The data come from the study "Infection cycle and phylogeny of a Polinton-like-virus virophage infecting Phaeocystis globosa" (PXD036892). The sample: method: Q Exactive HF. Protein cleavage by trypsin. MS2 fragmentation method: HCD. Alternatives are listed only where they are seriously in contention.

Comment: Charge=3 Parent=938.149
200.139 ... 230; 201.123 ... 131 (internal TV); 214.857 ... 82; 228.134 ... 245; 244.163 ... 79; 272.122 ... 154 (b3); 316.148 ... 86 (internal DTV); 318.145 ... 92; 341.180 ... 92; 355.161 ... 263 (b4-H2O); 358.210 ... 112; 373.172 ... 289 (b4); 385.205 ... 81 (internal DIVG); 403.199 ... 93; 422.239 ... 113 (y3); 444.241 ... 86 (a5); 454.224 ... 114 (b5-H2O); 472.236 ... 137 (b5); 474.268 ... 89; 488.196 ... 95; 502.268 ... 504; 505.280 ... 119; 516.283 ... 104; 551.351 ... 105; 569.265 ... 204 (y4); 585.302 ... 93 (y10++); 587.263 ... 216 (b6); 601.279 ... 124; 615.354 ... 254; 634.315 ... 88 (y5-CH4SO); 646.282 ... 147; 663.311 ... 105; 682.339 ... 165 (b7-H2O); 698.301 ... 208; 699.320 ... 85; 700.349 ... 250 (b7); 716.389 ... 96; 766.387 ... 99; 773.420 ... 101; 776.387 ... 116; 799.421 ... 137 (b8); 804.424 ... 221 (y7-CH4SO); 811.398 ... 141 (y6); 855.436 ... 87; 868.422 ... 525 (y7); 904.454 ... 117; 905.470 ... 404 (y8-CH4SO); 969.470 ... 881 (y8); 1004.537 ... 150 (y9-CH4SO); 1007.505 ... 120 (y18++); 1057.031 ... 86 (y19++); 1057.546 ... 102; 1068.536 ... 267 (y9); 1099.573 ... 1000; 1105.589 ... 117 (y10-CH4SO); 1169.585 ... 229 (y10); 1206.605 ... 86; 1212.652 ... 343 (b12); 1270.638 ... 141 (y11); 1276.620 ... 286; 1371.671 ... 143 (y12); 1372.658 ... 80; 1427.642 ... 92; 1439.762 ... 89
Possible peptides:
- VGDTVDIVGLKDTQTTTVTGIEM(ox)FQK 99%
Modifications: oxidation on M23
Formula: C121H202N30O44S
Theoretical neutral mass: 2811.4212 Da
Explained intensity: 55%
Bond coverage: 16 of 25
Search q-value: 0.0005
Protein match: Elongation factor Tu, chloroplastic (tufA, A0A891ZN32)
Measured neutral mass: 2811.425 Da
Residues whose order the peaks leave open: V1-D3, G9-D12, T13-Q14, I21-E22, F24-K26